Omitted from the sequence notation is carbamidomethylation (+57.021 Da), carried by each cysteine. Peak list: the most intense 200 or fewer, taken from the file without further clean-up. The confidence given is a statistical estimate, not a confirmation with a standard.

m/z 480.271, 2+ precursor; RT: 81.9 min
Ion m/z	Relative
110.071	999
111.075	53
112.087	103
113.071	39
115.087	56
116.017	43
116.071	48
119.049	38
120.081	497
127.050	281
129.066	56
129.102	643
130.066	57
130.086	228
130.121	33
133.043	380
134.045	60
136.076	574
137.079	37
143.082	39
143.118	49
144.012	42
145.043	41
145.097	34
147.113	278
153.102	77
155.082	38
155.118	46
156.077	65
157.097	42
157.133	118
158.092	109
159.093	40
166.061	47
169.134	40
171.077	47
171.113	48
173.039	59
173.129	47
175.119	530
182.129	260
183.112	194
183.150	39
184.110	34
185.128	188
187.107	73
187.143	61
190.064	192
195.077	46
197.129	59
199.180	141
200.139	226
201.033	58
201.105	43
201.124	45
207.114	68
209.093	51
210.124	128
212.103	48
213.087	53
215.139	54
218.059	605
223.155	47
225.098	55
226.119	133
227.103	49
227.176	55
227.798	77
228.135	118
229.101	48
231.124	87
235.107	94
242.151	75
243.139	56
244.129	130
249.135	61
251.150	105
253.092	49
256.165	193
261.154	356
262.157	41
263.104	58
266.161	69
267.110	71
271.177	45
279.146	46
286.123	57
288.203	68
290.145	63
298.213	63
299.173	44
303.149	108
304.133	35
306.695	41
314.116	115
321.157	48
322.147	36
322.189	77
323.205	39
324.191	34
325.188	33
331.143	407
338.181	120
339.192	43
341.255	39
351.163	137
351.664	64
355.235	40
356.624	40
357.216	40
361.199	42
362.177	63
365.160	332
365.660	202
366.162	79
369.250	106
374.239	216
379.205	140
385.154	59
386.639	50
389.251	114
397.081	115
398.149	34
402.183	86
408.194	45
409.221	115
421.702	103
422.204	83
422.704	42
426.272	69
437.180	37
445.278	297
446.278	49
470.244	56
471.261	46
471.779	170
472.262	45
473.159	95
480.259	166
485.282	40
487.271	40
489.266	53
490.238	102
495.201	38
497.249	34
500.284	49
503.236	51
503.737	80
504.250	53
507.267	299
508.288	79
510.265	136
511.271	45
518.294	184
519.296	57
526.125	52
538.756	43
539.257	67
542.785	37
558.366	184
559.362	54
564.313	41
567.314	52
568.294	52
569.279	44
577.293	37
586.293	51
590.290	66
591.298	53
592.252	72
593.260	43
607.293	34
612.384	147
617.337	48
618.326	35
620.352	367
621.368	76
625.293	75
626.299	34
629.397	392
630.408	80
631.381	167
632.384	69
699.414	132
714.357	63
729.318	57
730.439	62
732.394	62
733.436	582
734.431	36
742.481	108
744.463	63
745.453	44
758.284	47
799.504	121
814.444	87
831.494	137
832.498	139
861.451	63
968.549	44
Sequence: CGLALALNK
Probability correct: 0.99
Modified residues: only the fixed ones; Monoisotopic mass: 958.5270 Da; Share of listed intensity explained: 26%; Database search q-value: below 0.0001; From protein: Stalled ribosome sensor GCN1 (Gcn1, E9PVA8); Species: Mus musculus; Neutral mass: 958.527 Da; Stretches of unproven order: none
Identified fragments: 129.102 -> y1-H2O, 218.059 -> b2, 331.143 -> b3, 629.397 -> y6, 133.043 -> a1, 261.154 -> y2, 445.278 -> y4, 147.113 -> y1, 130.086 -> y1-NH3, 374.239 -> y3, 256.165 -> int(ALA), 190.064 -> a2, 558.366 -> y5, 244.129 -> y2-NH3, 799.504 -> y8, 742.481 -> y7, 303.149 -> a3, 369.250 -> int(LALA), 402.183 -> b4, 242.151 -> int(GLA), 298.213 -> int(LAL), 134.045 -> a1+i, 568.294 -> b6-H2O, 446.278 -> y4+i, 471.261 -> p-H2O(2+), 299.173 -> int(ALN), 262.157 -> y2+i, 357.216 -> y3-NH3, 355.235 -> int(GLAL), 497.249 -> b5-H2O
Likely interfering peptide: KHLEINPDHSIIETLR, charge 4, m/z 479.52; its peaks: 175.119 -> y1, 266.161 -> b2, 288.203 -> y2, 389.251 -> y3, 508.288 -> b4, 518.294 -> y4, 621.368 -> b5, 631.381 -> y5, 744.463 -> y6, 831.494 -> y7, 968.549 -> y8

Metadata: Organism(s): Mus musculus. Protease for the digest: trypsin. Tandem mass spectra were obtained on Orbitrap Exploris 480 by means of HCD fragmentation.